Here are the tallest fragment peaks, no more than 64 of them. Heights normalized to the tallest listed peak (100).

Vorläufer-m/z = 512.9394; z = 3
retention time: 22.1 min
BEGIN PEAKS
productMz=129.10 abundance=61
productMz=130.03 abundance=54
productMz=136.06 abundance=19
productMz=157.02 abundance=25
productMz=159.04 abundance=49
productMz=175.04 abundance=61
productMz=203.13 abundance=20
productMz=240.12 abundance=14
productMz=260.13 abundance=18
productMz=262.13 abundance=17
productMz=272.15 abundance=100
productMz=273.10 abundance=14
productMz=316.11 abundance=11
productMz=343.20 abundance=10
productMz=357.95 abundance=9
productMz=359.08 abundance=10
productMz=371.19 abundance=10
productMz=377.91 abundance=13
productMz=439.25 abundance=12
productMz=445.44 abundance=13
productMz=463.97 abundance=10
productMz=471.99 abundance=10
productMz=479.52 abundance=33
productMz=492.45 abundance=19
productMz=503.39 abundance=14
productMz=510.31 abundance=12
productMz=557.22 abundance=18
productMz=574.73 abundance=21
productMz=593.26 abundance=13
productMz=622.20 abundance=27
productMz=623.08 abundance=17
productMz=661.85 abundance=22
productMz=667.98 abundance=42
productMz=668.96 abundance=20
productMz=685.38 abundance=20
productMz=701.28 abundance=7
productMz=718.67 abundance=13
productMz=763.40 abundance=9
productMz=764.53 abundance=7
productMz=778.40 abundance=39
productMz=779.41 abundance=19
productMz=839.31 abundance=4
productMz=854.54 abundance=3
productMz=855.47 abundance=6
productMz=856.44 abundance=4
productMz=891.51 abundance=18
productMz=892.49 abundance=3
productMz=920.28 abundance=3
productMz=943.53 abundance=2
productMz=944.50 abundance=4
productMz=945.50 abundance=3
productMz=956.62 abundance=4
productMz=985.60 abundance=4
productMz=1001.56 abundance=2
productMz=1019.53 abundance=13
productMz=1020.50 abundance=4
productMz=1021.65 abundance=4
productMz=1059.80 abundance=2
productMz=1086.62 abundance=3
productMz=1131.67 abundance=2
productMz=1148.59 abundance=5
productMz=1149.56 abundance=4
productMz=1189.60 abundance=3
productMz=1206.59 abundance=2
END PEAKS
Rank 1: TTWEKLPNKYEK (firm)
Mods: none; Molecular formula: C71H109N17O21; Precursor mass error: -1.3 ppm; Backbone bonds with an ion: 7 of 11; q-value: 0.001; Protein: Rap guanine nucleotide exchange factor 2 (Rapgef2, Q8CHG7); Location: 824-835; Measured neutral mass: 1535.796 Da
Matched peaks:
mz,ion
439.25,y3 +YEK
778.40,y6 +PNK
891.51,y7 +L
1019.53,y8 +K
510.31,y8++
1148.59,y9 +E
574.73,y9++
667.98,y10++ +W
718.67,y11++ +T
479.52,y11+++
203.13,b2 +TT
129.10,y1-H2O
1001.56,y8-H2O
175.04,a2
371.19,b3-H2O or b6-H2O++
136.06,imm Y
159.04,imm W
779.41,y6 isotope
892.49,y7 isotope
1020.50,y8 isotope
1149.56,y9 isotope

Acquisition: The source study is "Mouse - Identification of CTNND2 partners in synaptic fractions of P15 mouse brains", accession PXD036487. Source species: Mus musculus. Recorded for this sample: strain: Swiss; material: brain synaptic membrane fraction; time: postnatal day 15. Proteins were cut into peptides with trypsin. The mass spectrometer used was Orbitrap Fusion, with HCD as the fragmentation method. Fragment m/z values are accurate only to about 0.5.